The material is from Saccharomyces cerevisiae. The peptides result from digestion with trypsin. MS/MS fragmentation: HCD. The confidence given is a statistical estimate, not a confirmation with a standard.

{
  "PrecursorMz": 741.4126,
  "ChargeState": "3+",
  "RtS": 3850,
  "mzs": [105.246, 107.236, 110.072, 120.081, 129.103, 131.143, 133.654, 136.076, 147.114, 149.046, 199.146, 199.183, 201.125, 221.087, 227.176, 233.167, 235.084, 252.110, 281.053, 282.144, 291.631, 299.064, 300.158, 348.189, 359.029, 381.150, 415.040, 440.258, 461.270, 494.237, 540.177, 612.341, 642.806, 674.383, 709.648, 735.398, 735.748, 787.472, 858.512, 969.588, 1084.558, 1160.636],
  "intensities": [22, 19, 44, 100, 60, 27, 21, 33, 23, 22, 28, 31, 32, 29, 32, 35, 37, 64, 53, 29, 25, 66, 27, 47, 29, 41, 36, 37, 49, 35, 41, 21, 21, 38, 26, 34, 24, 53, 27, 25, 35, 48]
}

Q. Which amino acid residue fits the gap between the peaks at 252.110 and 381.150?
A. A gap of 129.040 fits glutamate (E), residue mass 129.043.

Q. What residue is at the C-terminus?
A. Lysine (K)

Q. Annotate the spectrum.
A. 147.114: y1; 348.189: y3; 461.270: y4; 674.383: y6; 787.472: y7; 858.512: y8; 1160.636: y11; 252.110: b2; 381.150: b3; 494.237: b4; 129.103: y1-H2O; 235.084: b2-NH3; 735.398: precursor-H2O^3; 735.748: precursor-NH3^3; 110.072: immonium H

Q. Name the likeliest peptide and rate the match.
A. {"NHELIKDLVSNTAINVLNSK": "firm"}

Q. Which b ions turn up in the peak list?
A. b2, b3 and b4.

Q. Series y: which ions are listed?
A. y1, y3, y4, y6, y7, y8 and y11.

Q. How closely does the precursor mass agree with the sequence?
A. Calculation gives m/z 741.4095, hence an error of +4.2 ppm.

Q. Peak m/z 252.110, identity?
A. m/z 252.110 represents b2, namely the first 2 residues (NH), charge 1+.